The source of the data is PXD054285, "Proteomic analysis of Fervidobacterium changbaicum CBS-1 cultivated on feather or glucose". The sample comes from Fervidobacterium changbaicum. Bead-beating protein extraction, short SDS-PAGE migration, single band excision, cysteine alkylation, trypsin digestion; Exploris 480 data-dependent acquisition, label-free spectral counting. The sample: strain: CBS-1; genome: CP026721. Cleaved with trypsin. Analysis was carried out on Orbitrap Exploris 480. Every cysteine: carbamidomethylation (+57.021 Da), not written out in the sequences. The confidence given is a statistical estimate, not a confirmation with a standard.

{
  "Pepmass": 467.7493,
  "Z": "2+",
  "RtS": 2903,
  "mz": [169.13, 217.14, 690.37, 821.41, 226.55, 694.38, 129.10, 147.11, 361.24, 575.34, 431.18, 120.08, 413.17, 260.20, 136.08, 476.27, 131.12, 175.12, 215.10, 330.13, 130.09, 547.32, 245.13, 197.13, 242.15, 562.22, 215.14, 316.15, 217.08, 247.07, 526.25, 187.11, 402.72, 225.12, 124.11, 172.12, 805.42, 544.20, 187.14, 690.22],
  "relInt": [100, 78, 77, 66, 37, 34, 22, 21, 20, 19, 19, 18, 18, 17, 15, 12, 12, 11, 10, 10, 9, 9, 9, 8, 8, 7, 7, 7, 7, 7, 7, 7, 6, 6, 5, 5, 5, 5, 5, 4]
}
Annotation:
129.10  y1-H2O+
130.09  y1-NH3+
147.11  y1+
187.11  internal-DV-CO
187.14  internal-TL-CO
197.13  internal-TL-H2O
215.10  internal-DV
215.14  internal-TL
217.08  internal-DT
217.14  a2+
245.13  b2+
247.07  internal-MD
260.20  y2+
316.15  internal-VDT
330.13  internal-DVD
361.24  y3+
431.18  internal-DVDT
476.27  y4+
575.34  y5+
690.37  y6+
821.41  y7+
Candidate sequences:
1. IMDVDTLK	confident
Theoretical neutral mass: 933.4841 Da
Matched intensity: 58%
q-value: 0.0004
Protein: L-lysine 2,3-aminomutase (ablA, A0ABX5QU99)
Protein positions: 30-37
Species: Fervidobacterium changbaicum
Measured neutral mass: 933.484 Da